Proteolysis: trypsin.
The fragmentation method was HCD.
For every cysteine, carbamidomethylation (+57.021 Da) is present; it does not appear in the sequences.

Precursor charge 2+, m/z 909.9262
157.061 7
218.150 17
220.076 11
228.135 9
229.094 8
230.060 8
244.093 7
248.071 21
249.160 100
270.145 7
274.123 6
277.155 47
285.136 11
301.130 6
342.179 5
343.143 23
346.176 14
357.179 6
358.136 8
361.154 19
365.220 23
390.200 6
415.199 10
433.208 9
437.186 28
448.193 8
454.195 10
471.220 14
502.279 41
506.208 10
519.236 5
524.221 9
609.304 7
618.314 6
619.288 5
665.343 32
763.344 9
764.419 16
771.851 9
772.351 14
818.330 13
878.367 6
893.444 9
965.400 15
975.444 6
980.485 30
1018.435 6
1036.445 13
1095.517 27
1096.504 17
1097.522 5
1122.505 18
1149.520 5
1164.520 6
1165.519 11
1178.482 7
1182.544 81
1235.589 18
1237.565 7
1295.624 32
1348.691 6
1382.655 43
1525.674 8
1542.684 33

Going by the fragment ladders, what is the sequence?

The precursor at m/z 909.9262, charge 2+, has a neutral mass of 1817.838 Da.

For the y series, read from the C-terminus and start from water plus a proton (19.018):
y2 218.150: +199.132 = a gap that could be A + K
y3 365.220: +147.070 = F
y4 502.279: +137.059 = H
y5 665.343: +163.064 = Y
y6 764.419: +99.076 = V
y7 893.444: +129.025 = E
y8 980.485: +87.041 = S
y9 1095.517: +115.032 = D
y10 1182.544: +87.027 = S
y11 1295.624: +113.080 = L/I
y12 1382.655: +87.031 = S
y13 1542.684: +160.029 = C(+57.02)
Intact peptide (MH+) less the final y ion: 276.16 = a gap that could be L/I + Y

Series: b; read from: N-terminus; start: a proton (1.007):
b2 277.155: +276.148 = a gap that could be L/I + Y
b3 437.186: +160.031 = C(+57.02)
b4 524.221: +87.035 = S

What the steps support is <gap 276.148>CSLSDSEVYHF<gap 199.132>; they leave the rest open. Each L may be isoleucine.

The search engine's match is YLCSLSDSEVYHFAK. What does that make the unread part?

YL accounts for the 276.148 gap (calc. 276.147).
AK accounts for the 199.132 gap (calc. 199.132).
The peptide's calculated mass is 1817.829 Da.

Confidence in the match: firm, 99%
Assignments: y2 218.150 | internal-CS-CO 220.076 | internal-CS-H2O 230.060 | internal-CS 248.071 | a2 249.160 | internal-LC 274.123 | b2 277.155 | internal-HF 285.136 | internal-YH 301.130 | internal-LCS-H2O 343.143 | internal-LCS 361.154 | y3 365.220 | b3 437.186 | y4 502.279 | b4-H2O 506.208 | internal-YHFA 519.236 | b4 524.221 | b5-H2O 619.288 | y5 665.343 | y13-NH3^2+ 763.344 | y6 764.419 | y13^2+ 771.851 | y13^2+ isotope 772.351 | y7 893.444 | y8 980.485 | y9 1095.517 | y10-H2O 1164.520 | y10-NH3 1165.519 | y10 1182.544 | y11 1295.624 | y12 1382.655 | y13-NH3 1525.674 | y13 1542.684